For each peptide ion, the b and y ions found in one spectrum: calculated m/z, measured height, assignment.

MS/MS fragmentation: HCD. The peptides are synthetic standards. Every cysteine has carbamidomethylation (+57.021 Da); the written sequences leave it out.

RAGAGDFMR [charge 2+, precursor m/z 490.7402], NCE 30
175.1190 | 538 y1
207.1164 | 11 b5²⁺
306.1594 | 15 y2
356.2041 | 16 b4
377.1711 | 44 y7²⁺
413.2256 | 34 b5
453.2278 | 801 y3
528.2525 | 999 b6
625.2762 | 19 y5
675.3209 | 396 b7
753.3348 | 142 y7
806.3614 | 196 b8
824.3719 | 322 y8

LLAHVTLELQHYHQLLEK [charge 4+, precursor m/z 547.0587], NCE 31
147.1128 | 375 y1
218.1394 | 10 b4²⁺
227.1754 | 368 b2
267.6736 | 20 b5²⁺
276.1554 | 348 y2
298.2125 | 19 b3
315.6947 | 11 y5²⁺
318.1974 | 78 b6²⁺
356.5259 | 16 y8³⁺
384.2242 | 65 y6²⁺
389.2395 | 265 y3
435.2714 | 262 b4
436.9068 | 99 y10³⁺
439.2607 | 52 b8²⁺
465.7558 | 139 y7²⁺
502.3235 | 206 y4
517.6157 | 18 y12³⁺
519.2842 | 62 b13³⁺
534.2853 | 400 y8²⁺
551.2983 | 14 y13³⁺
561.9704 | 152 b14³⁺
598.3146 | 120 y9²⁺
599.6650 | 59 b15³⁺
628.3615 | 59 b11²⁺
630.0074 | 999 y15³⁺
635.3875 | 323 b6
653.6864 | 964 y16³⁺
654.8566 | 577 y10²⁺
680.3740 | 67 b17³⁺
691.3811 | 909 y17³⁺
719.3779 | 556 y11²⁺
748.4716 | 117 b7
767.4410 | 347 y6
775.9199 | 335 y12²⁺
778.4226 | 84 b13²⁺
826.4437 | 949 y13²⁺
842.4519 | 142 b14²⁺
875.9780 | 856 y14²⁺
877.5142 | 312 b8
898.9940 | 58 b15²⁺
930.5043 | 285 y7
944.5074 | 61 y15²⁺
990.5983 | 15 b9
1067.5632 | 207 y8
1118.6569 | 18 b10
1195.6218 | 44 y9

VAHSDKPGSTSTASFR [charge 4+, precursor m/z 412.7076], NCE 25
161.5973 | 8 y2²⁺
171.1128 | 30 b2
175.1190 | 100 y1
205.1133 | 81 y3²⁺
240.6319 | 48 y4²⁺
291.1557 | 26 y5²⁺
308.1717 | 79 b3
319.6665 | 17 b6²⁺
322.1874 | 237 y2
395.2037 | 24 b4
409.2194 | 999 y3
440.2196 | 32 b9²⁺
480.2565 | 472 y4
490.7434 | 126 b10²⁺
493.2392 | 18 y14³⁺
510.2307 | 38 b5
534.2595 | 166 b11²⁺
581.3042 | 71 y5
584.7833 | 138 b12²⁺
620.3018 | 31 b13²⁺
638.3256 | 27 b6
792.3999 | 9 b8
879.4319 | 8 b9

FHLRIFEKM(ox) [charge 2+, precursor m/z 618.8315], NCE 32
166.0532 | 999 y1
285.1346 | 860 b2
294.1482 | 262 y2
398.2187 | 184 b3
472.2610 | 113 b7²⁺
545.2973 | 73 y8²⁺
554.3198 | 209 b4